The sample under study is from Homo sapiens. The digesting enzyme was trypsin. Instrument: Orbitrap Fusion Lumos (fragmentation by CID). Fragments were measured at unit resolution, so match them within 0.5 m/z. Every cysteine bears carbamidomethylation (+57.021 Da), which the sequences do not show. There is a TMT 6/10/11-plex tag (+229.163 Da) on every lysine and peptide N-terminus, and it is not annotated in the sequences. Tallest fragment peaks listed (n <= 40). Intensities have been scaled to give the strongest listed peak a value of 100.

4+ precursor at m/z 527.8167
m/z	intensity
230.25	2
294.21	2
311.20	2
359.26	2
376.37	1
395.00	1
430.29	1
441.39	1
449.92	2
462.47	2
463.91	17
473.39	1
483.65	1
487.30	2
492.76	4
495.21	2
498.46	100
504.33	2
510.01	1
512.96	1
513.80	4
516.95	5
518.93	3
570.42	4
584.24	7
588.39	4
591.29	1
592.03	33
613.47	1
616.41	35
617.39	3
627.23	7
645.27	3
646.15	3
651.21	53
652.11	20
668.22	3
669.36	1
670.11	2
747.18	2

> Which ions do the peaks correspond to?
y3 +PPK = 570.42 | y7++ = 592.03 | y10++ +PGR = 747.18 | y10+++ = 498.46 | y13+++ +AGE = 584.24 | b3 +EAG = 487.30 | b4 +E = 616.41 | b7++ +PGR = 463.91 | a4 = 588.39 | b4 13C = 617.39

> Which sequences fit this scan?
EAGEPGRPGTKPPK
Reliability: 99%
Runners-up: none in contention

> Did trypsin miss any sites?
There are none.

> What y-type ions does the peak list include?
y3, y7, y10 and y13.

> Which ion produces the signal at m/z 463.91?
m/z 463.91 is labelled b7++, which refers to the first 7 residues (EAGEPGR), charge 2+.